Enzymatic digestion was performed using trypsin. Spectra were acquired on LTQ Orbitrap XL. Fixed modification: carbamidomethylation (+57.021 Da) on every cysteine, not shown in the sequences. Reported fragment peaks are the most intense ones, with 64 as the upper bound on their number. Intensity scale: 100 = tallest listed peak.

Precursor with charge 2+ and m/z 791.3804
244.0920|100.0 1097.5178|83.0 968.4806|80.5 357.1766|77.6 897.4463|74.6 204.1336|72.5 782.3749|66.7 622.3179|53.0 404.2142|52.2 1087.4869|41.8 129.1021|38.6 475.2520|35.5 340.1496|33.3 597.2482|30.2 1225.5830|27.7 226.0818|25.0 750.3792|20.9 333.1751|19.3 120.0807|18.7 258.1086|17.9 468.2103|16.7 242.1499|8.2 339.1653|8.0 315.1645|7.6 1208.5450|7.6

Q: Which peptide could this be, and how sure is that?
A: QDLQEAFQFAAEGK, very high

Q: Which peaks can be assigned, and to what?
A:
| m/z | ion |
|---|---|
| 244.09 | b_2 |
| 1097.52 | y_10 |
| 968.48 | y_9 |
| 357.18 | b_3 |
| 897.45 | y_8 |
| 204.13 | y_2 |
| 782.37 | precursor-H2O 2+ |
| 622.32 | y_6 |
| 404.21 | y_4 |
| 129.10 | y_1-H2O |
| 475.25 | y_5 |
| 340.15 | b_3-NH3 |
| 597.25 | b_5-NH3 |
| 1225.58 | y_11 |
| 226.08 | b_2-H2O |
| 750.38 | y_7 |
| 333.18 | y_3 |
| 120.08 | immonium F |
| 258.11 | internal QE |
| 468.21 | b_4-NH3 |
| 242.15 | internal LQ |
| 339.17 | b_3-H2O |
| 315.16 | y_3-H2O |
| 1208.55 | y_11-NH3 |

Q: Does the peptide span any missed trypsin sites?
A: It has none.

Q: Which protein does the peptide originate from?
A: alcohol dehydrogenase (adhP, Q88G86), residues 288 to 301.